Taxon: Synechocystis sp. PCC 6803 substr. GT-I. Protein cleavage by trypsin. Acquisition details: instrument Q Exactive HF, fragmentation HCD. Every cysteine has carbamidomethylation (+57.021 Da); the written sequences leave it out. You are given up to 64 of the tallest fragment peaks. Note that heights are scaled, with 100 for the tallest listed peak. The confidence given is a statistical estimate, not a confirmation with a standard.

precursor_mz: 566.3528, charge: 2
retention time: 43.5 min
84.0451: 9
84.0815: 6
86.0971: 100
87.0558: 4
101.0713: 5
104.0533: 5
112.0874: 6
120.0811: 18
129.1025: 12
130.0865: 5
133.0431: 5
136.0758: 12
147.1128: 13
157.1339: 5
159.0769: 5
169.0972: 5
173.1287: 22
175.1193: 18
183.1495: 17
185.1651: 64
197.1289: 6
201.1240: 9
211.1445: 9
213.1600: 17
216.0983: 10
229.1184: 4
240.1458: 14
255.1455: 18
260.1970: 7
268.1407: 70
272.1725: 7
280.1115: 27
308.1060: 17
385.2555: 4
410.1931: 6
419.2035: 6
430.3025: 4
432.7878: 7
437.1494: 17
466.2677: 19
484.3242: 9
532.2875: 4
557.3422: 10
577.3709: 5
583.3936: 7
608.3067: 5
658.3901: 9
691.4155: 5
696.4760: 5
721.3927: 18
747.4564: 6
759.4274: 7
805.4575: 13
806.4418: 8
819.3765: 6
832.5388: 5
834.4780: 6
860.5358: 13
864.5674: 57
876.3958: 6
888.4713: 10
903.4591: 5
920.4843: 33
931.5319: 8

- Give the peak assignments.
  y1+ +R at 175.12; y2+ +P at 272.17; y3+ +L at 385.26; y4+ +V at 484.32; y5+ +V at 583.39; y6+ +L at 696.48; y8+ +PA at 864.57; y8++ at 432.79; b2+ +(pyro)-QR at 268.14; b7+ at 747.46; b8+ +L at 860.54; y2-NH3+ at 255.15; b4-NH3+ at 419.20; b5-NH3+ at 532.29; a1+ at 84.05; a2+ at 240.15; a8+ at 832.54; internal-PA at 169.10; internal-LP-CO at 183.15; internal-LP at 211.14; imm(L/I) at 86.10; imm(Q) at 101.07; imm(R-NH3) at 112.09

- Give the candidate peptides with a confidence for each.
  - (pyro)-QRPALVVLPR | 0.99
Probable second peptide in the scan: VINDNFGIIK (2+), giving y1+ at 147.11; b2+ at 213.16; y2+ at 260.20; y4+ at 430.30; y5+ at 577.37; y6+ at 691.42; y7+ at 806.44; y8+ at 920.48